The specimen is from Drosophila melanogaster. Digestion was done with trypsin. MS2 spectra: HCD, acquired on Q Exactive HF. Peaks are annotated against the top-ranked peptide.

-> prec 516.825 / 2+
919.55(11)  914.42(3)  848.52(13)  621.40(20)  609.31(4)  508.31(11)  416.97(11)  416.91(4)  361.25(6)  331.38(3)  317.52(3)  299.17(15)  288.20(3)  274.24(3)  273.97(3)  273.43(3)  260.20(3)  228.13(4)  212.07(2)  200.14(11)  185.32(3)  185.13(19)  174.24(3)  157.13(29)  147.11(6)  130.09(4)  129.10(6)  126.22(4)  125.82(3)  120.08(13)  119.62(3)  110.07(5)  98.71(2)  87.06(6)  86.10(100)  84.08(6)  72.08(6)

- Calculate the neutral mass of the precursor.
  1031.635 Da, from (m/z − 1.00728) × 2.

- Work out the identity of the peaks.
  147.11 y1 | 260.20 y2 | 361.25 y3 | 508.31 y4 | 621.40 y5 | 848.52 y7 | 919.55 y8 | 185.13 b2 | 299.17 b3 | 129.10 y1-H2O | 130.09 y1-NH3 | 157.13 a2 | 200.14 internal NI-CO | 228.13 internal NI | 84.08 imm(K-NH3) | 86.10 imm(L/I) | 87.06 imm(N) | 120.08 imm(F)

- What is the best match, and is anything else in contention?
  LANILFTLK, probability 0.99